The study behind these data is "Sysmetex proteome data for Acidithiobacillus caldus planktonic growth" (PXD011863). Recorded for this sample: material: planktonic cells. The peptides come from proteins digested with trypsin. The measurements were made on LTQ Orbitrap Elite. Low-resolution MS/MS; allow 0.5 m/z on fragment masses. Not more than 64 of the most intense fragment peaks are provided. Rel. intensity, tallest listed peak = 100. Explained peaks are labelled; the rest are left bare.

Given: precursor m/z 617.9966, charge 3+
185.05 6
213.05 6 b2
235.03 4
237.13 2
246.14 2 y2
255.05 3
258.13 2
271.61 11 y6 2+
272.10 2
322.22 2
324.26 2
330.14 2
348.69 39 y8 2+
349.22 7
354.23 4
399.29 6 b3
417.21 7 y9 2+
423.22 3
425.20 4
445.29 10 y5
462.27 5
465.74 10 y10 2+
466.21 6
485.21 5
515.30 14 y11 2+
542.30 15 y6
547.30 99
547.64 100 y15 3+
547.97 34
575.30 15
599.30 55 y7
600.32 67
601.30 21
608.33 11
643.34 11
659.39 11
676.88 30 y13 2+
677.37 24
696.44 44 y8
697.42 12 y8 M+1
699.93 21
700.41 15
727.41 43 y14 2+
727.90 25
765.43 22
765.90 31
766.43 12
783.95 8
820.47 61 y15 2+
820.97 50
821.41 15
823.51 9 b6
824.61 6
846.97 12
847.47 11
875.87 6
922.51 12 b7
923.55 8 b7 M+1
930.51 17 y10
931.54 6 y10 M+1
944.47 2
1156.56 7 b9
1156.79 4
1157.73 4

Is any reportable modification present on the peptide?
No reportable modification.

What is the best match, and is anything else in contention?
VLWTWHVPHPGPAGAAR (prob. 99%)

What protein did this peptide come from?
TetH (tetH, A4ZV25), residues 425 to 441.

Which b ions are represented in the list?
b2, b3, b6, b7 and b9.

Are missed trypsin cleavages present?
The peptide contains none.